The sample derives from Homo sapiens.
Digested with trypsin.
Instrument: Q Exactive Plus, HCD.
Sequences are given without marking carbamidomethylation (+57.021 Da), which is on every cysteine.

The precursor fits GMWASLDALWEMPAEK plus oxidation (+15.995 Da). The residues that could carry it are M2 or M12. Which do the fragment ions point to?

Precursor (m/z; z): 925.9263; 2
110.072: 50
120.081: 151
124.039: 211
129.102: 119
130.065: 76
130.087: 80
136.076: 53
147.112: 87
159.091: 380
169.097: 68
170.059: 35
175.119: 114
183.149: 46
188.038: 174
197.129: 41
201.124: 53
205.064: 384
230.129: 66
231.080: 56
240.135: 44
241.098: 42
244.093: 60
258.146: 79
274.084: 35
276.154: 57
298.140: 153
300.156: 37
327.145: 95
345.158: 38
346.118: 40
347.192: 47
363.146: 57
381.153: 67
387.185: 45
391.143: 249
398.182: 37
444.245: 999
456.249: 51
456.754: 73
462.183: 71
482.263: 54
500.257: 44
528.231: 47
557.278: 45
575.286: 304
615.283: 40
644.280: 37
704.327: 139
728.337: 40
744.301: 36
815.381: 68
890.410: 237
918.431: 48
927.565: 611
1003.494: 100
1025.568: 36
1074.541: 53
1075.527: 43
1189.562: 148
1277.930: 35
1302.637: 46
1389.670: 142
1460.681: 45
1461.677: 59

Evidence: b2 at 205.064, b3 at 391.143 and y5 at 575.286. Fits M2. Does not fit M12. The modified residue is M2: GM(+15.99)WASLDALWEMPAEK.

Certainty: 99%
Peak assignments:
ion	m/z
y1	147.112
y2	276.154
y3	347.192
y4	444.245
y5	575.286
y6	704.327
y7	890.410
y8	1003.494
y10	1189.562
y11	1302.637
y12	1389.670
b2	205.064
b3	391.143
b4	462.183
y1-H2O	129.102
y1-NH3	130.087
y2-H2O	258.146
y5-H2O	557.278
y14-NH3 2+	815.381
b3-CH4SO	327.145
b4-CH4SO	398.182
b6-H2O	644.280
a3	363.146
int PA	169.097
int SL	201.124
int PAE	298.140
int LDA	300.156
int WAS	345.158
int ASLD	387.185
immonium W	159.091